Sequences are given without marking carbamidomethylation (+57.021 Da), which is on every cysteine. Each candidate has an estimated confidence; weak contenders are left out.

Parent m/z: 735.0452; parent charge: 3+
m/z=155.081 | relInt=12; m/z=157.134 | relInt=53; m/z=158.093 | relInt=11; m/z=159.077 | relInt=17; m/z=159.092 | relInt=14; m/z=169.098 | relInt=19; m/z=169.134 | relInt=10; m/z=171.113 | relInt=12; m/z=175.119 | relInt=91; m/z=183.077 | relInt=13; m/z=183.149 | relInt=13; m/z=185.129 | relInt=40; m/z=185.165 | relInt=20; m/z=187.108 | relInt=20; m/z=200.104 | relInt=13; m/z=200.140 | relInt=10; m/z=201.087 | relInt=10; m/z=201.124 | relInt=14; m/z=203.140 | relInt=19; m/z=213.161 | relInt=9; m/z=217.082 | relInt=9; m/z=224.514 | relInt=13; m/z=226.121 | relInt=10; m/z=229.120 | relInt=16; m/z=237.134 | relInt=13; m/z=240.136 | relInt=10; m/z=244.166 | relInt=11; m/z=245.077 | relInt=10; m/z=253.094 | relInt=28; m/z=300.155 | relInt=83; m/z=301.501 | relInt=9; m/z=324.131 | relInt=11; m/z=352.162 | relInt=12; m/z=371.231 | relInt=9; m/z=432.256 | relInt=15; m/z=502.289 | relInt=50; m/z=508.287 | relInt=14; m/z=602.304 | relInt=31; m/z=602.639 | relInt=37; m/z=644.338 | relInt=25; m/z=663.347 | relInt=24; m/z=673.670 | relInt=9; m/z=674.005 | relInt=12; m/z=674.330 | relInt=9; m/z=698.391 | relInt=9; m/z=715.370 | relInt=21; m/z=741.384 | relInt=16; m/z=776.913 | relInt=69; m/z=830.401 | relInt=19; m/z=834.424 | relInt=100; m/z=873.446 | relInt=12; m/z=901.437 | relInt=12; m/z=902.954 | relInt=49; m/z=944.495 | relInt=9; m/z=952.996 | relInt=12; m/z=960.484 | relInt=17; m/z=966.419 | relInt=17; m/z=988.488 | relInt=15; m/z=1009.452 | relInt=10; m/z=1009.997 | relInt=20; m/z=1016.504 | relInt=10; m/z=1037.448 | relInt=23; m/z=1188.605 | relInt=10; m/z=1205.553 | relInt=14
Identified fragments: 175.119 = y1 +R, 663.347 = y5, 502.289 = y8++ +LAR, 776.913 = y13++, 834.424 = y14++ +D, 902.954 = y15++ +H, 1009.997 = y17++ +DV, 673.670 = y17+++, 185.129 = b2 +AI, 300.155 = b3 +D, 158.093 = y1-NH3, 1188.605 = y10-NH3, 157.134 = a2, 201.124 = LS internal, 229.120 = ID internal, 237.134 = VH internal, 253.094 = HD internal, 324.131 = HDA internal, 352.162 = DVH internal, 674.005 = y17+++ isotope
Putative peptide: AIDVHDAYLSDLARPIYDR
Confidence in the match: very strong
Modifications: none | Calculated monoisotopic mass: 2202.1069 Da

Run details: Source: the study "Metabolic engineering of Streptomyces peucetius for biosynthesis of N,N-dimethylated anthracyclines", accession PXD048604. The sample is from Streptomyces peucetius subsp. caesius. Digestion of the proteins employed trypsin. Measured on Q Exactive HF (HCD).